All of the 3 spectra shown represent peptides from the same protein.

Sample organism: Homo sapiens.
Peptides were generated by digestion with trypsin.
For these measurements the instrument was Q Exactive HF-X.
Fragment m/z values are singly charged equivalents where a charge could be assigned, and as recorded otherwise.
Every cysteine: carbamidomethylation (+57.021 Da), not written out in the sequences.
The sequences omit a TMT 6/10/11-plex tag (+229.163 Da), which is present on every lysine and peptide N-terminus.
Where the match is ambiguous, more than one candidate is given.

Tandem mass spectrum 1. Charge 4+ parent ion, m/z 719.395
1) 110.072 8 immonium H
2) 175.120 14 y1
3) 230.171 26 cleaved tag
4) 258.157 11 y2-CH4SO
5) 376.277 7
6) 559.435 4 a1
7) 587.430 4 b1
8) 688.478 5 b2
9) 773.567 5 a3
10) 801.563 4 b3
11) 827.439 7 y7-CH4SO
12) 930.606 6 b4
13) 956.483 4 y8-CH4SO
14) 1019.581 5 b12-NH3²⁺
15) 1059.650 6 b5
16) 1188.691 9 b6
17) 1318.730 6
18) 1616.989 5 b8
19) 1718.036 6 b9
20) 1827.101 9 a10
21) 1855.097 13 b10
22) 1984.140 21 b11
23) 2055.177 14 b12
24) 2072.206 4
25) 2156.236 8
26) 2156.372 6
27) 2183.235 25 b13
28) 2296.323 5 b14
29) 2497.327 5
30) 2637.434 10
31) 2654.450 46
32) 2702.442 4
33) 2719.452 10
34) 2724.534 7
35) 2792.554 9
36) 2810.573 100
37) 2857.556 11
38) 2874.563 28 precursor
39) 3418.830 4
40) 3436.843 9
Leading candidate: KTLEEEAKTHEAQIQEM(+15.99)R (very high, 99%)

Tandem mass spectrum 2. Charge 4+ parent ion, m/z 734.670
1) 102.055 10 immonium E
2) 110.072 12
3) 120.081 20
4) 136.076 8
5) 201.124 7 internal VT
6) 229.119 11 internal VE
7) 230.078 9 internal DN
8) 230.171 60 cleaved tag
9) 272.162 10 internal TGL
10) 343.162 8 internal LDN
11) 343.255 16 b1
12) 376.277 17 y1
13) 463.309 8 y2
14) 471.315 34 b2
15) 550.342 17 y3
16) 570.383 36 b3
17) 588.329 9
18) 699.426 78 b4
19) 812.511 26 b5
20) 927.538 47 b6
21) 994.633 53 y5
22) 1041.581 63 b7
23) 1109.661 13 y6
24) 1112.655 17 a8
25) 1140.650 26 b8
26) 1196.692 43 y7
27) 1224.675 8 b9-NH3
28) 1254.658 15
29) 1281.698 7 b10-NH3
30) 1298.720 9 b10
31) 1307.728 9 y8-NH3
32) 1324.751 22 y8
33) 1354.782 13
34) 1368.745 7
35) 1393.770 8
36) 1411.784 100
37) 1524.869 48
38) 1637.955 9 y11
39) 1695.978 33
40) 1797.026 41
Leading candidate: LQVELDNVTGLLSQSDSKSSK (very high, 99%)

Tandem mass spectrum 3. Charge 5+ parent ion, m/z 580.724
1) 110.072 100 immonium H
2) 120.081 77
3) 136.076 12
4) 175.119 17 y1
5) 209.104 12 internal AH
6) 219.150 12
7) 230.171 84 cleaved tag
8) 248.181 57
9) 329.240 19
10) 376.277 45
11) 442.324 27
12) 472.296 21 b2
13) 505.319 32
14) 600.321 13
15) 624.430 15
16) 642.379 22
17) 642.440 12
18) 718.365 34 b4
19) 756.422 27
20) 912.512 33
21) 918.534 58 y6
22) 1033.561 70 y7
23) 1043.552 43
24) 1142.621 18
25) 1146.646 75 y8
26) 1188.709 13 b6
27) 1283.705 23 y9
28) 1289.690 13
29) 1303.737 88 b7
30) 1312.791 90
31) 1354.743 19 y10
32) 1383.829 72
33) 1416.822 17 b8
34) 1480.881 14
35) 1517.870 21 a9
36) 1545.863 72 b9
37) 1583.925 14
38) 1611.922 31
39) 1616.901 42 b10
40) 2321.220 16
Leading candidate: LEMDLKDLEAHIDSANKNR (very high, 99%)

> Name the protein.
Myosin-9 (MYH9, P35579).